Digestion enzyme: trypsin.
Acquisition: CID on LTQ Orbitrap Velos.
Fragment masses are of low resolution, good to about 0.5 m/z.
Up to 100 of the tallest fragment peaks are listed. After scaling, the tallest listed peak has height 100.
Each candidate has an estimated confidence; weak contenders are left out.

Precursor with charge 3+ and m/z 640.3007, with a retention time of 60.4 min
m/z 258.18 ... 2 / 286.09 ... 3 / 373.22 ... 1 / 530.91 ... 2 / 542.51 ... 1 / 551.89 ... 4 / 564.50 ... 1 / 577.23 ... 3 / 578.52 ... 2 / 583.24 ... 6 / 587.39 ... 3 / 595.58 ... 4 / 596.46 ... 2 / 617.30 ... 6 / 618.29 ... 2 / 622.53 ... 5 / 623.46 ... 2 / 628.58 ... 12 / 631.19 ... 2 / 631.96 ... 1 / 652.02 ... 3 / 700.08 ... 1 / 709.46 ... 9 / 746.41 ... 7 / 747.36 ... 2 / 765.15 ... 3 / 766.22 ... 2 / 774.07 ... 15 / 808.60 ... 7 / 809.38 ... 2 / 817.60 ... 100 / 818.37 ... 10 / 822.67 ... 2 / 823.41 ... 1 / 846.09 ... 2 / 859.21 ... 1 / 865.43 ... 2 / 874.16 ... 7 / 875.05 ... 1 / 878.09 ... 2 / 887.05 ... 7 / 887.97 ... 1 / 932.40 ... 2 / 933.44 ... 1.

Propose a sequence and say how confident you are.
1. DGLSEDLEKDAENDLQK - 99%

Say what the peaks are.
286.09 b3, 530.91 y9^2, 551.89 b10^2, 587.39 b11^2, 595.58 y10^2, 709.46 y12^2, 746.41 y6, 747.36 y6 iso1, 774.07 y13^2, 808.60 y14-H2O^2, 817.60 y14^2 or y7, 874.16 y15^2, 887.05 b16^2